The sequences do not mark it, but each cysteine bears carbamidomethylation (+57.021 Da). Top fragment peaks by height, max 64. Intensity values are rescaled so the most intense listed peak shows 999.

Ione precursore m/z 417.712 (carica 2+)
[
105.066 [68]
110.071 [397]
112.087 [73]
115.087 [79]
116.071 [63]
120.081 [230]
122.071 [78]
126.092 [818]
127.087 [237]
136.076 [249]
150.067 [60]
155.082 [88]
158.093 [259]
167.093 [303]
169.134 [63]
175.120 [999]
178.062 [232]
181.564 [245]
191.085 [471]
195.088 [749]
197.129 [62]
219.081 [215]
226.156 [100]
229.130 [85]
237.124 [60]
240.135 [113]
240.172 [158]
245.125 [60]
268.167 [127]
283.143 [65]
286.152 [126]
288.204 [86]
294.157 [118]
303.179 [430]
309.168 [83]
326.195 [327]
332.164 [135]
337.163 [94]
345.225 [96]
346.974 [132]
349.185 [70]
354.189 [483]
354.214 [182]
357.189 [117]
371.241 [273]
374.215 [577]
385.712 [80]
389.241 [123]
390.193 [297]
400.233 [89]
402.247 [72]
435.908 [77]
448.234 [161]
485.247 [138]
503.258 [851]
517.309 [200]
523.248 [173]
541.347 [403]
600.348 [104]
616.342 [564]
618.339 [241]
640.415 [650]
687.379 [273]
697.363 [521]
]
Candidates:
- M[Oxidation]AIEAGAR, confident
Chemical formula: C33H59N11O12S; Backbone bonds with an ion: 6 of 7; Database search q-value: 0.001; From protein: 3-isopropylmalate dehydratase (LEU1, P07264); Residues: 235-242; Species: Saccharomyces cerevisiae; Stretches of unproven order: G6-A7
Ions assigned: 175.120 -> y1 | 503.258 -> y5 | 374.215 -> y4 | 616.342 -> y6 | 191.085 -> a2 | 303.179 -> y3 | 687.379 -> y7 | 158.093 -> y1-NH3 | 219.081 -> b2 | 485.247 -> y5-H2O | 332.164 -> b3 | 268.167 -> b3-CH4SO | 286.152 -> y3-NH3 | 357.189 -> y4-NH3 | 155.082 -> b2-CH4SO | 229.130 -> y2-NH3 | 385.712 -> parent-CH4SO++ | 112.087 -> R-NH3 immonium

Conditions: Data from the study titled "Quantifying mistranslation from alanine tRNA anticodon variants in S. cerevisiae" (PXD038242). Biological source: Saccharomyces cerevisiae. Experimental condition: material: cells; medium: medium lacking leucine and uracil. The protease here was trypsin. Run on Orbitrap Eclipse, fragmented with HCD.